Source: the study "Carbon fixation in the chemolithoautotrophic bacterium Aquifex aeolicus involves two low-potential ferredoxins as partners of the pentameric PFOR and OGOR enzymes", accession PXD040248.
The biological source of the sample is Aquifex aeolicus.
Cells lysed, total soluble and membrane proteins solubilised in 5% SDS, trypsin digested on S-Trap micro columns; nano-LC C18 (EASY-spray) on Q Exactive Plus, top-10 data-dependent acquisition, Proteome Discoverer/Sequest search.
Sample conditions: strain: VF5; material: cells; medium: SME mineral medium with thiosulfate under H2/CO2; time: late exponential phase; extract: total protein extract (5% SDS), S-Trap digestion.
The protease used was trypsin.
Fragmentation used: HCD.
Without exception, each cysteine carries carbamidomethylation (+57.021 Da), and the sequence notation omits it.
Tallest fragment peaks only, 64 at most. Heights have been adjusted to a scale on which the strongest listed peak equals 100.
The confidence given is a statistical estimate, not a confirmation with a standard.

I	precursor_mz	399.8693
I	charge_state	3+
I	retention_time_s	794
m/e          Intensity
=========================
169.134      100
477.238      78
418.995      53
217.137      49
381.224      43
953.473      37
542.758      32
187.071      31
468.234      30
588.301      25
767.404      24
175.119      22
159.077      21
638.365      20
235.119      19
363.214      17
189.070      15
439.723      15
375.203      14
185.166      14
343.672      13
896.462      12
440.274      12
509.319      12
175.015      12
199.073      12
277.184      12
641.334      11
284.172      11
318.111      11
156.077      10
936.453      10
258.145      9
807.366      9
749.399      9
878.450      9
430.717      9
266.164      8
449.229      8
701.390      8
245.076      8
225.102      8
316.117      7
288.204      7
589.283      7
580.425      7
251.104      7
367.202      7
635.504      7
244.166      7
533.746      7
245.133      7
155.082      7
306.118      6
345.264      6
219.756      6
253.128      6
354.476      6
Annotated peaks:
477.238 y8^2
217.137 a2
381.224 y3
953.473 y8
542.758 y9^2
187.071 internal GE
468.234 y8-H2O^2
767.404 y6
159.077 internal GE-CO
638.365 y5
235.119 internal PH
363.214 y3-H2O
189.070 internal MG
439.723 y7-H2O^2
375.203 y6-H2O^2
896.462 y7
509.319 y4
284.172 y2
318.111 internal MGE
936.453 y8-NH3
258.145 internal EK
749.399 y6-H2O
878.450 y7-H2O
266.164 y2-H2O
316.117 internal GEE
533.746 y9-H2O^2
245.133 b2
Proposed sequence: LMGEEEKPHK
Probability: 0.99
Modifications: none; Theoretical neutral mass: 1196.5860 Da; Mass error: +0.1 ppm; Share of listed intensity explained: 56%; Backbone bonds with an ion: 8 of 9; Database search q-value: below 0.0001; Species: Aquifex aeolicus; Order not fixed by the main ion series: H9-K10